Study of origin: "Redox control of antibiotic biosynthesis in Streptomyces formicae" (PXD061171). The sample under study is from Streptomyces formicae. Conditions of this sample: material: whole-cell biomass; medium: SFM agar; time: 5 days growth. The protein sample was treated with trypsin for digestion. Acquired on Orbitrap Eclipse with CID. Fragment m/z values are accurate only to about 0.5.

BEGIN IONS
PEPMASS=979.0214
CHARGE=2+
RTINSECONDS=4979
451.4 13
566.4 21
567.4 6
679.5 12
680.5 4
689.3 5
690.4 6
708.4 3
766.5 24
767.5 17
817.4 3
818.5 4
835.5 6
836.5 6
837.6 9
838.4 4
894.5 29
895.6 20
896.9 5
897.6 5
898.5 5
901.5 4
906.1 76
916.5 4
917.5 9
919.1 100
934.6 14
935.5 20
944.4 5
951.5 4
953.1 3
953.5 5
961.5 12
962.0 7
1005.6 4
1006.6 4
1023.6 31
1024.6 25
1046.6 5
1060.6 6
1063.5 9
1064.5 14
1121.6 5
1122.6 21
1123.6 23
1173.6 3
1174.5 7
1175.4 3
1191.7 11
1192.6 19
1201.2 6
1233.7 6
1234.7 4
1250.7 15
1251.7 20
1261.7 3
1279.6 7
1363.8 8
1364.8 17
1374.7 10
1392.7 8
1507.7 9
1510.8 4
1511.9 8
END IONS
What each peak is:
451.4	y1
566.4	y2
567.4	y2 isotope
679.5	y3
680.5	y3 isotope
689.3	b7-H2O
690.4	b7-NH3
766.5	y4
817.4	b8-H2O
818.5	b8-NH3
835.5	b8
837.6	y5
838.4	y5 isotope
894.5	y6
895.6	y6 isotope
916.5	b9-H2O
917.5	b9-NH3
934.6	b9
1005.6	y7-H2O
1006.6	y7-NH3
1023.6	y7
1024.6	y7 isotope
1046.6	b10-NH3
1063.5	b10
1122.6	y8
1173.6	b12-H2O
1174.5	b12-NH3
1175.4	b12-NH3 isotope
1191.7	b12
1233.7	y9-NH3
1234.7	y9-NH3 isotope
1250.7	y9
1261.7	b13-NH3
1363.8	y10
1374.7	b14-NH3
1510.8	y11
Peptide call: GGQGFFLQVEGASIDK(tmtpro)
Est. probability: 0.99
Precursor error: +0.3 ppm | Matched intensity: 47% | Bond coverage: 11 of 15 | Protein match: Alkaline phosphatase (KY5_4199c, A0A291QCJ4) | Position in protein: 324-339 | Species: Streptomyces formicae